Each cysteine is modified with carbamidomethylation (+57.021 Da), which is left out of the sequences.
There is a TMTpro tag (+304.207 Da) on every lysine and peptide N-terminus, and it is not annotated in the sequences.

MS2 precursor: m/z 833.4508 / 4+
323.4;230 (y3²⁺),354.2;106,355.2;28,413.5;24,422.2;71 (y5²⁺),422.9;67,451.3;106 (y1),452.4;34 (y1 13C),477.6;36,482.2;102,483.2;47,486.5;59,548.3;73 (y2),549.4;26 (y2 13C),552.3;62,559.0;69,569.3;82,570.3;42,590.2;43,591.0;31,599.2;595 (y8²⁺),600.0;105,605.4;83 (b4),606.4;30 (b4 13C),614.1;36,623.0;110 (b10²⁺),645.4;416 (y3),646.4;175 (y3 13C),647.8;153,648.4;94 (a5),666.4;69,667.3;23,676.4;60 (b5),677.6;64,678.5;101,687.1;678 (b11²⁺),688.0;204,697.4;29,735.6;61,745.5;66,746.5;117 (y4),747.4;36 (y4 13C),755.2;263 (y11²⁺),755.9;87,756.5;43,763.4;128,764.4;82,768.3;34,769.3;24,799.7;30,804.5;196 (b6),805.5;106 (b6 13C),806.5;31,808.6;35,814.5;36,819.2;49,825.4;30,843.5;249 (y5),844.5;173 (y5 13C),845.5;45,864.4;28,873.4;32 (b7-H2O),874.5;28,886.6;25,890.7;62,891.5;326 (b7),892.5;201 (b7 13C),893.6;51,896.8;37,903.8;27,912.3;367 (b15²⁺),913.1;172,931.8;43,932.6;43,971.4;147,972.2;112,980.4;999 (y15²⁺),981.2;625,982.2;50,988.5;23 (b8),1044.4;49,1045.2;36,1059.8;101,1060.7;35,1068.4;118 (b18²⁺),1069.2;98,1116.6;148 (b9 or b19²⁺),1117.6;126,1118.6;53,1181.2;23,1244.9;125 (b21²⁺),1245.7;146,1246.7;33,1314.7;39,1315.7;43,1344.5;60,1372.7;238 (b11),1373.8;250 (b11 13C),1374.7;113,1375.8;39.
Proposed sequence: GSGVAQSPQQQPPQQPSQPQQPTPPK (99%)
Modifications: only the fixed ones
Chemical formula: C132[13C]14H234N38[15N]4O46
Monoisotopic mass: 3329.7613 Da
Explained intensity: 58%
Bonds covered: 14 of 25
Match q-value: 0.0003
From protein: Phosphofurin acidic cluster sorting protein 1 (Pacs1, O88588)
Species: Rattus norvegicus
Measured neutral mass: 3329.774 Da

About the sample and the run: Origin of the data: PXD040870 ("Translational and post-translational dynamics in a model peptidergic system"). Sample from Rattus norvegicus. Sample details: strain: Sprague Dawley; material: supraoptic nucleus (neuronal cell bodies); group: treatments mixed within TMT plex: control and 48 h water deprivation; fraction: 12. The digesting enzyme was trypsin. MS instrument: Orbitrap Fusion Lumos | fragmentation: CID. Fragment m/z values are accurate only to about 0.5.